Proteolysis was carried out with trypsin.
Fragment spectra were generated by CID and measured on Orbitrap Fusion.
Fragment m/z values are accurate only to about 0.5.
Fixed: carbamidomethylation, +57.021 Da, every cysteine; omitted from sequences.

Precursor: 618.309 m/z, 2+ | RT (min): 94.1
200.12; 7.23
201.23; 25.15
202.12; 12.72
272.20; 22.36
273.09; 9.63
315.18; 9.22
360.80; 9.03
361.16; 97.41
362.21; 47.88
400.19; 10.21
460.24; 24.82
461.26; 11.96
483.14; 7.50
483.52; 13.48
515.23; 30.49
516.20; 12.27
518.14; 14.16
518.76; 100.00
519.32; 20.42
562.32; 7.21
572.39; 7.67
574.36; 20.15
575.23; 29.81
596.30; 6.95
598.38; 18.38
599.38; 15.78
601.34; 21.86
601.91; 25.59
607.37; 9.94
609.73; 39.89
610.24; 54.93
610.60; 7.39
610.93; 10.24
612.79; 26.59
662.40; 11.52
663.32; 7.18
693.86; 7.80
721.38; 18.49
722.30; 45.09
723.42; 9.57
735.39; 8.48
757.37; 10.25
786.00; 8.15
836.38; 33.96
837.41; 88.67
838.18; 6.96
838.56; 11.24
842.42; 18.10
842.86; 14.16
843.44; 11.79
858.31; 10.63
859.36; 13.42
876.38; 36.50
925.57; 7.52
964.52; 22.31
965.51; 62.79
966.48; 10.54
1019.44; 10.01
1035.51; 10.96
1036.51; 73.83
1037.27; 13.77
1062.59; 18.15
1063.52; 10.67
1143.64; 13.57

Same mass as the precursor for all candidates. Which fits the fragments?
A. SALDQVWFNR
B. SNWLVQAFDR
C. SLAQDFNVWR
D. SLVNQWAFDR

Chosen: C (SLAQDFNVWR). Matches among the b and y ions: 7 for A, 4 for B, 15 for C and 5 for D.

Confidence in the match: almost certain, 99%
Fragment matches:
  201.23 b2
  272.20 b3
  361.16 y2
  400.19 b4
  460.24 y3
  483.14 y7++
  515.23 b5
  516.20 b5 13C
  574.36 y4
  609.73 prec-H2O++
  610.24 prec-NH3++
  662.40 b6
  721.38 y5
  836.38 y6
  858.31 b8-NH3
  964.52 y7
  1035.51 y8